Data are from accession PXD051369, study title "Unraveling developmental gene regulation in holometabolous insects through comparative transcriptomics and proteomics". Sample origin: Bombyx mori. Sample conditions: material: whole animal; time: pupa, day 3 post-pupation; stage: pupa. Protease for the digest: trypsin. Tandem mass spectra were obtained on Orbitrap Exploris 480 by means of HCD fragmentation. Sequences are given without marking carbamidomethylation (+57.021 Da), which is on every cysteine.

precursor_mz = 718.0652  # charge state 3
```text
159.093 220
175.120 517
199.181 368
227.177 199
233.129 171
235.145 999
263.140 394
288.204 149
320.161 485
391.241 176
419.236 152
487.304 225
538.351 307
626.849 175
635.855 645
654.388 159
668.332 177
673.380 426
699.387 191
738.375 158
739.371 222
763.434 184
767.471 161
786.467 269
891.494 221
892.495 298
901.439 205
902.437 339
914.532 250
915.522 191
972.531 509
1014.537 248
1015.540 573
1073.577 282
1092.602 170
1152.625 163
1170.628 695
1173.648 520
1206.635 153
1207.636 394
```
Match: IKQELLEQPTGELWQAIR
ID confidence: 99%
Mass error: +2.3 ppm
Share of listed intensity explained: 29%
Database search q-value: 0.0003
Protein match: Cellular retinaldehyde-binding protein (732889, Q1HQ95)
Taxon: Bombyx mori
Assigned peaks: y(10) (1170.628) | y(1) (175.120) | y(8) (972.531) | y(5) (673.380) | y(9) (1073.577) | y(6) (786.467) | y(4) (487.304) | immonium W (159.093) | y(10)-H2O (1152.625) | b(7)-NH3++ (419.236) | y(2) (288.204)